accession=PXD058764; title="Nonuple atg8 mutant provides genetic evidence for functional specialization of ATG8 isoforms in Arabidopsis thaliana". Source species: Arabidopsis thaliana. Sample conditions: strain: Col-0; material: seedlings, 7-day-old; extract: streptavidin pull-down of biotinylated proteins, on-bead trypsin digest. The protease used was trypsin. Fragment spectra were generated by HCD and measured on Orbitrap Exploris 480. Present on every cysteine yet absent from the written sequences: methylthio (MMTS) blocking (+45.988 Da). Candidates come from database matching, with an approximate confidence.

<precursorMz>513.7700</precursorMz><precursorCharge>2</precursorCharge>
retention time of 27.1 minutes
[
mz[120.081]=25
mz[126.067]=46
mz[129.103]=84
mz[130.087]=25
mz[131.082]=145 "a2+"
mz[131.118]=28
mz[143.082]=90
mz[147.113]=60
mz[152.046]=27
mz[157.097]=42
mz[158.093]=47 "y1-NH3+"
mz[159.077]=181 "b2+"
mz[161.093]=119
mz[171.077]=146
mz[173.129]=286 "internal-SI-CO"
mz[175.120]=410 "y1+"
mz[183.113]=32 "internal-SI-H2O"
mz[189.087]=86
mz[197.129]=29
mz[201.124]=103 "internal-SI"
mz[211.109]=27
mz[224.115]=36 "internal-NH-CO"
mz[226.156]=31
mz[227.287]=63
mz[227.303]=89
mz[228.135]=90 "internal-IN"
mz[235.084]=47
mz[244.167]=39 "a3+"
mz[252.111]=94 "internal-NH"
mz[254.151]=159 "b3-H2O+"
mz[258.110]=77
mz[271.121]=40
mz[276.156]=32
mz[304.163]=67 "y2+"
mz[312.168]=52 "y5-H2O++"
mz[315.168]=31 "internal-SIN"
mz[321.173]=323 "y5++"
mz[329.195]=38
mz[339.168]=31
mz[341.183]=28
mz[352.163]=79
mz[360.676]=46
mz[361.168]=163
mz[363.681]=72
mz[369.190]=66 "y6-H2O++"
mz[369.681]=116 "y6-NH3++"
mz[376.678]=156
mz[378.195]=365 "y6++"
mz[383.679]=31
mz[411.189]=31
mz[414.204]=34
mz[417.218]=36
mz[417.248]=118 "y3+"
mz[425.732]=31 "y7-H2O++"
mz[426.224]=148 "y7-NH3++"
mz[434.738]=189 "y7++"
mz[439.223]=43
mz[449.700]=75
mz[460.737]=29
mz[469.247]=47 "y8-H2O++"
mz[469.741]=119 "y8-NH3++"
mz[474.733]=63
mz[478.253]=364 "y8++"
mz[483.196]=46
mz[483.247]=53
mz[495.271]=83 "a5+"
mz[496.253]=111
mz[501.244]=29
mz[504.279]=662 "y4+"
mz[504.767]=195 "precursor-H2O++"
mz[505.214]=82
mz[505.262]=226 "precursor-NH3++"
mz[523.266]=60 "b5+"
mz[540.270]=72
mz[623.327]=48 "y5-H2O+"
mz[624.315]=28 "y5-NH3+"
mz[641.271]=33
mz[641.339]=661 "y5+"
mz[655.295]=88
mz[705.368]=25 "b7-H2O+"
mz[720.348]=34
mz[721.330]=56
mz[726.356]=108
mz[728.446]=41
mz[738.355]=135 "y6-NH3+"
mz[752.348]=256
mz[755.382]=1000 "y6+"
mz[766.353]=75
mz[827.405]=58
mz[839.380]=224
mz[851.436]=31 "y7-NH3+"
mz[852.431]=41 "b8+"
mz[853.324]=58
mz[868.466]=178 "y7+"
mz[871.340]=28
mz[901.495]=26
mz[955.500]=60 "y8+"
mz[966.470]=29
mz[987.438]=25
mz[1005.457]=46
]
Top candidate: ASINHSLER (confidence 0.99)
Theoretical neutral mass: 1025.5254 Da; Mass error: +0.0 ppm; Matched intensity: 65%; Residues whose order the peaks leave open: none